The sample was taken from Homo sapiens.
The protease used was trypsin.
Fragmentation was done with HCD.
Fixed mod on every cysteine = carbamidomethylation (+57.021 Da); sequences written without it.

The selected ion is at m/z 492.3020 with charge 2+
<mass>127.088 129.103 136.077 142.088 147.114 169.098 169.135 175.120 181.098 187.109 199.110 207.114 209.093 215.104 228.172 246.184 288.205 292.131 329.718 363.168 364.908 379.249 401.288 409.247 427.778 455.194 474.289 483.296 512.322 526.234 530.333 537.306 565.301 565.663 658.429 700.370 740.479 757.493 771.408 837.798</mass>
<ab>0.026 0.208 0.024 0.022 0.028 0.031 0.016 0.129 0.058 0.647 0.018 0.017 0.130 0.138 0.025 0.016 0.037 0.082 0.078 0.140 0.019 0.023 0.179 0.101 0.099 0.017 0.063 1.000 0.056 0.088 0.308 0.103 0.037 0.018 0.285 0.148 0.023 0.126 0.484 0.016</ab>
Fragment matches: 175.120 -> y1+, 199.110 -> a2+, 209.093 -> b2-H2O+, 228.172 -> internal VK, 288.205 -> y2+, 329.718 -> y5++, 379.249 -> y6++, 401.288 -> y3+, 427.778 -> y7++, 483.296 -> precursor-H2O++, 512.322 -> y4-H2O+, 530.333 -> y4+, 565.301 -> b5-H2O+, 658.429 -> y5+, 740.479 -> y6-NH3+, 757.493 -> y6+
Proposed sequence: EPVKELLR
Match confidence: 99%
PTMs: none
Formula: C44H78N12O13
Calculated monoisotopic mass: 982.5811 Da
Protein: POU domain class 2-associating factor 1 (POU2AF1, Q16633)
Position in protein: 26-33
Precursor neutral mass: 982.589 Da